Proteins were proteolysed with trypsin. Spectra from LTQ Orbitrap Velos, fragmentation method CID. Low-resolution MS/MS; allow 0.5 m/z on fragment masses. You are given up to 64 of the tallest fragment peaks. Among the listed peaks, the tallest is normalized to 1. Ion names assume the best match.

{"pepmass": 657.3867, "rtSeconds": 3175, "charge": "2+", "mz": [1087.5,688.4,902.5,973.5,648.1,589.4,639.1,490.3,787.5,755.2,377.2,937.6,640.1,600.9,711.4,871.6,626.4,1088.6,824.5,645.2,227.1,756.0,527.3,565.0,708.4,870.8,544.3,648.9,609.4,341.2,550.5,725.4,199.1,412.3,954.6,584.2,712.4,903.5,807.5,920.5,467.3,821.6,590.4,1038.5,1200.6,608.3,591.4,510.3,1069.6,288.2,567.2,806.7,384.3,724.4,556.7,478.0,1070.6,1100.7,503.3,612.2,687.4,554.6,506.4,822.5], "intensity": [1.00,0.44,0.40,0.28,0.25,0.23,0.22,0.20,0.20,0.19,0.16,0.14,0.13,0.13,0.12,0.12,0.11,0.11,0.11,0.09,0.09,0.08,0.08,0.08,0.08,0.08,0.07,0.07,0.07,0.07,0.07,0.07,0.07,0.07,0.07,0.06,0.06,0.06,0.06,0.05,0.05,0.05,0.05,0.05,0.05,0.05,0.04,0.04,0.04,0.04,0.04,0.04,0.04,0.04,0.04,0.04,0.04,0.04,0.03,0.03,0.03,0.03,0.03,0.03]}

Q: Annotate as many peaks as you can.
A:
y3: 377.2
y4: 490.3
y5: 589.4
y6: 688.4
y7: 787.5
y8: 902.5
y9: 973.5
y10: 1087.5
y10 2+: 544.3
y11: 1200.6
y11 2+: 600.9
b2: 227.1
b3: 341.2
b4: 412.3
b5: 527.3
b6: 626.4
b7: 725.4
b8: 824.5
b9: 937.6
b10: 1038.5
y10-H2O: 1069.6
b5-NH3: 510.3
b6-H2O: 608.3
b6-NH3: 609.4
b7-NH3: 708.4
b8-NH3: 807.5
b9-NH3: 920.5
a2: 199.1
a4: 384.3
y5 13C: 590.4
y8 13C: 903.5
y10 13C: 1088.6

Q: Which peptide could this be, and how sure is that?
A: ILNADVVVITEK, probability 0.99

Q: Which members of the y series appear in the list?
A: y3, y4, y5, y6, y7, y8, y9, y10 and y11.

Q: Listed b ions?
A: b2, b3, b4, b5, b6, b7, b8, b9 and b10.

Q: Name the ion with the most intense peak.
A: m/z 1087.5 is identified as y10, representing the last 10 residues (NADVVVITEK), charge 1+.

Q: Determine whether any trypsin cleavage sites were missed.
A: There are none.